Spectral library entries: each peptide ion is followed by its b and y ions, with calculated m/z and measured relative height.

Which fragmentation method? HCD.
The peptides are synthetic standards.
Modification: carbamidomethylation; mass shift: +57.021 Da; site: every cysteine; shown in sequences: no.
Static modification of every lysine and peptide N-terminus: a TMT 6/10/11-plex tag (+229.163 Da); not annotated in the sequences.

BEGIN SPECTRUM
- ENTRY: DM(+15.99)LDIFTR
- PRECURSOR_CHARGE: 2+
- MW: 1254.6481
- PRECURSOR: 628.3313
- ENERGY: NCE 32
m/z           Intensität    Zuordnung
-----------------------------------------
175.119       363           y1+
345.197       272           b1+
536.319       999           y4+
720.344       363           b4+
833.428       182           b5+
END SPECTRUM

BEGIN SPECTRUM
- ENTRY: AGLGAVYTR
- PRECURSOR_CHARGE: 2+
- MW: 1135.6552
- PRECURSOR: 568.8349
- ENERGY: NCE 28
m/z           Intensität    Zuordnung
-----------------------------------------
175.119       999           y1+
276.167       70            y2+
301.207       420           b1+
358.229       130           b2+
439.230       80            y3+
471.313       260           b3+
528.334       110           b4+
538.298       120           y4+
599.371       639           b5+
609.336       60            y5+
666.357       350           y6+
698.440       979           b6+
779.441       50            y7+
836.462       360           y8+
861.503       490           b7+
962.551       330           b8+
END SPECTRUM

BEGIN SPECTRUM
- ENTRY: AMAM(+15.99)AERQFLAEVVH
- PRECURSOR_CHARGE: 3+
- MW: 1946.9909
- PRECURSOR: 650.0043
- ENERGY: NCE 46
m/z           Intensität    Zuordnung
-----------------------------------------
156.077       999           y1+
255.145       80            y2+
301.207       140           b1+
432.248       70            b2+
471.756       50            y8++
503.285       100           b3+
503.754       20            b7++
567.784       30            b8++
641.318       40            b9++
650.320       20            b4+
697.860       20            b10++
733.378       20            b11++
797.900       10            b12++
942.504       10            y8+
END SPECTRUM

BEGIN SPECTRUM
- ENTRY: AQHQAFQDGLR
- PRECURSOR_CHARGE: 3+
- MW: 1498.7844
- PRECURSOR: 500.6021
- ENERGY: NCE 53
m/z           Intensität    Zuordnung
-----------------------------------------
175.119       356           y1+
283.666       82            b3++
288.203       14            y2+
301.207       972           b1+
345.224       397           y3+
347.695       68            b4++
368.193       27            y6++
383.214       14            b5++
429.266       999           b2+
460.251       41            y4+
566.325       150           b3+
588.310       27            y5+
735.378       27            y6+
806.416       14            y7+
END SPECTRUM

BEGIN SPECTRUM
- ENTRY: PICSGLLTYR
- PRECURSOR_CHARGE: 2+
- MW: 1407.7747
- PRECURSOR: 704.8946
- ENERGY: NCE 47
m/z           Intensität    Zuordnung
-----------------------------------------
175.119       999           y1+
327.223       60            b1+
338.182       210           y2+
439.230       110           y3+
440.307       340           b2+
552.314       50            y4+
600.338       210           b3+
665.398       20            y5+
687.370       170           b4+
722.420       70            y6+
744.391       639           b5+
809.452       70            y7+
857.475       250           b6+
969.482       80            y8+
970.559       50            b7+
1082.566      30            y9+
END SPECTRUM

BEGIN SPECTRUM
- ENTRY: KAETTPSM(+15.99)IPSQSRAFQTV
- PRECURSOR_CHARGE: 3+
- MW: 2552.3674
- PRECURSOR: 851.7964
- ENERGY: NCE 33
m/z           Intensität    Zuordnung
-----------------------------------------
118.086       20            y1+
219.134       80            y2+
294.218       20            b1++
329.736       20            b2++
347.193       20            y3+
394.258       160           b3++
444.781       160           b4++
495.305       519           b5++
543.832       20            b6++
560.791       150           y10++
587.348       490           b7++
587.428       30            b1+
617.333       10            y11++
660.865       719           b8++
717.407       290           b9++
721.399       20            y6+
782.893       50            y14++
787.508       50            b3+
808.431       60            y7+
809.450       20            b11++
888.555       70            b4+
936.490       30            y8+
989.603       170           b5+
1023.522      90            y9+
1104.098      10            b16++
1120.575      999           y10+
1168.128      40            b17++
1173.688      30            b7+
1233.659      70            y11+
1320.723      20            b8+
1380.694      10            y12+
1433.807      30            b9+
1564.779      20            y14+
END SPECTRUM

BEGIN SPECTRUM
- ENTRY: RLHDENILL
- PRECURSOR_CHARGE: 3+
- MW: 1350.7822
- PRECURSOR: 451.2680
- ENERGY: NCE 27
m/z           Intensität    Zuordnung
-----------------------------------------
132.102       110           y1+
245.186       50            y2+
376.224       30            b4++
440.746       20            b5++
483.766       20            y8++
497.767       629           b6++
554.309       999           b7++
610.851       270           b8++
994.527       10            b6+
END SPECTRUM

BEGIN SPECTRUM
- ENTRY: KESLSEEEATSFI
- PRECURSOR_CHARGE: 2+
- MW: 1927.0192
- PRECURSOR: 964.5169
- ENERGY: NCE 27
m/z           Intensität    Zuordnung
-----------------------------------------
279.170       137           y2+
366.202       32            y3+
467.250       42            y4+
538.287       21            y5+
566.834       74            b6++
587.428       32            b1+
631.356       126           b7++
667.330       11            y6+
695.877       400           b8++
716.471       42            b2+
731.396       715           b9++
781.919       999           b10++
796.372       11            y7+
825.435       957           b11++
898.970       442           b12++
916.587       42            b4+
1003.619      21            b5+
1132.661      42            b6+
1261.704      42            b7+
1390.747      74            b8+
1461.784      74            b9+
1562.831      21            b10+
1649.863      21            b11+
END SPECTRUM

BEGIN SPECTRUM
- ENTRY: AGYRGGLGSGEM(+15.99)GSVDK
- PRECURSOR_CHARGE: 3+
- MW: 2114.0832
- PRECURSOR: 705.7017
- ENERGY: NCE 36
m/z           Intensität    Zuordnung
-----------------------------------------
301.207       111           b1+
339.200       111           b4++
358.229       37            b2+
367.711       25            b5++
376.276       999           y1+
396.222       25            b6++
441.234       25            y6++
452.764       37            b7++
481.274       49            b8++
491.303       555           y2+
521.292       49            b3+
524.790       74            b9++
553.301       86            b10++
590.371       333           y3+
617.823       592           b11++
677.403       259           y4+
691.340       99            b12++
719.856       62            y13++
734.425       518           y5+
763.367       74            b14++
791.436       37            b6+
812.901       37            b15++
870.415       222           b16++
879.438       74            y15++
881.460       62            y6+
907.949       37            y16++
961.542       49            b8+
1048.574      37            b9+
1067.524      25            y8+
1105.595      49            b10+
1234.638      148           b11+
1739.822      49            b16+
END SPECTRUM

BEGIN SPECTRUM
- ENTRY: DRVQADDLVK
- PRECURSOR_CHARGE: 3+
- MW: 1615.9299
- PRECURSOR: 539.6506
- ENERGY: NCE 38
m/z           Intensität    Zuordnung
-----------------------------------------
251.153       160           b2++
300.687       30            b3++
345.197       90            b1+
364.716       80            b4++
376.276       739           y1+
400.235       40            b5++
409.745       50            y5++
457.748       579           b6++
475.344       490           y2+
501.298       30            b2+
515.262       999           b7++
571.804       140           b8++
588.428       310           y3+
600.367       50            b3+
621.338       60            b9++
636.877       30            y9++
703.455       160           y4+
728.425       10            b4+
818.482       40            y5+
889.519       30            y6+
914.489       30            b6+
1029.516      70            b7+
1116.646      10            y8+
1142.600      30            b8+
1241.669      20            b9+
END SPECTRUM

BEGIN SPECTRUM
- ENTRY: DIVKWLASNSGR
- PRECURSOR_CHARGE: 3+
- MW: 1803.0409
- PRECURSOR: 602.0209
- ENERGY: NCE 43
m/z           Intensität    Zuordnung
-----------------------------------------
175.119       450           y1+
232.140       100           y2+
319.172       140           y3+
345.197       999           b1+
433.215       70            y4+
457.807       579           b4++
458.281       410           b2+
520.247       140           y5+
550.847       340           b5++
557.350       240           b3+
591.284       270           y6+
607.389       240           b6++
624.357       90            y9++
642.908       130           b7++
673.891       60            y10++
686.424       50            b8++
704.369       170           y7+
730.433       140           y11++
743.445       60            b9++
815.472       60            b11++
890.448       180           y8+
1247.706      20            y9+
END SPECTRUM